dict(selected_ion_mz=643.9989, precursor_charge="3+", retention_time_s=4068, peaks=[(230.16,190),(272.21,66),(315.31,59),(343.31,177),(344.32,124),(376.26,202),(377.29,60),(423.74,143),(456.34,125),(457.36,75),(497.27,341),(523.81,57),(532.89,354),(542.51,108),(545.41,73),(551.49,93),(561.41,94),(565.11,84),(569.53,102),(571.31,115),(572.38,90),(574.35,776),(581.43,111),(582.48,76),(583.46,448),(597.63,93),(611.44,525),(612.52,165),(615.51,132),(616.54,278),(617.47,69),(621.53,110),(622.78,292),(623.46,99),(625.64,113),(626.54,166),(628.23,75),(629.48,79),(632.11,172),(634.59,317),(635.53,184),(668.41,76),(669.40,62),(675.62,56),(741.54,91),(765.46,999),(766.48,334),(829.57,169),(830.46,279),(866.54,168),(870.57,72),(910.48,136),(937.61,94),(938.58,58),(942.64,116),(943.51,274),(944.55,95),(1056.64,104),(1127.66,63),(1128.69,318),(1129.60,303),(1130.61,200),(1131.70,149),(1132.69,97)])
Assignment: [+229.1629]-GFHW[+31.9898]GM[+15.9949]ATPSPVLPR
Estimated confidence: good
Modified residues: a TMT 6/10/11-plex tag on the N-terminus, dioxidation on W4 and oxidation on M6; Chemical formula: C85[13C]4H133N22[15N]O23S; Error: -1.1 ppm; Explained intensity: 41%; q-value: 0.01; Precursor neutral mass: 1928.975 Da
Labelled peaks: 272.21: y2, 581.43: y5, 668.41: y6, 765.46: y7, 866.54: y8, 937.61: y9, 423.74: b5²⁺, 497.27: b6²⁺, 532.89: b7²⁺, 583.46: b8²⁺, 632.11: b9²⁺, 675.62: b10²⁺, 523.81: b7-H2O²⁺, 574.35: b8-H2O²⁺, 622.78: b9-H2O²⁺, 571.31: b3 or y11²⁺, 766.48: y7 iso1, 938.58: y9 iso1

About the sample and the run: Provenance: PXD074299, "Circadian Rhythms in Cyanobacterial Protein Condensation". Biological source: Synechococcus elongatus PCC 7942 = FACHB-805. Protease used: trypsin. Acquired on Orbitrap Fusion Lumos with CID. Fragment m/z values are accurate only to about 0.5.